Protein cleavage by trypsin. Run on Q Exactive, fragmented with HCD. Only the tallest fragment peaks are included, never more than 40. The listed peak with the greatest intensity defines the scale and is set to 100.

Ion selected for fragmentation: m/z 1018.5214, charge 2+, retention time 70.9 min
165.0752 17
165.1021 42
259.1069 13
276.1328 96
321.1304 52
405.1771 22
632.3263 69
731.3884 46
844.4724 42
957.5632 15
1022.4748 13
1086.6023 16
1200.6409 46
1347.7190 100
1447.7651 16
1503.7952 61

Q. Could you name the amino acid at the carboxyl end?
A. The residue is lysine (K).

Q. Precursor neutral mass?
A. Evaluating 2 × (m/z − 1.00728) gives 2035.028 Da.

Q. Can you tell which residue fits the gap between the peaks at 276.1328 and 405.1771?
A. It works out to 129.0443, which fits glutamate (E) (residue mass 129.0426).

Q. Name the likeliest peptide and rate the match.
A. FQEQGVFNEILVNEIEK, 0.99

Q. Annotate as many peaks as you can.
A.
m/z 259.1069: b2-NH3
m/z 276.1328: b2
m/z 405.1771: b3
m/z 632.3263: y5
m/z 731.3884: y6
m/z 844.4724: y7
m/z 957.5632: y8
m/z 1086.6023: y9
m/z 1200.6409: y10
m/z 1347.7190: y11
m/z 1503.7952: y13

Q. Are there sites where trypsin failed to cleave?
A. No missed cleavages.

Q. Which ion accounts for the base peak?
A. The identity of the m/z 1347.7190 peak is y11: the last 11 residues (FNEILVNEIEK), charge 1+.

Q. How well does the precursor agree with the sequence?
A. The deviation from the calculated m/z of 1018.5204 is +1.0 ppm.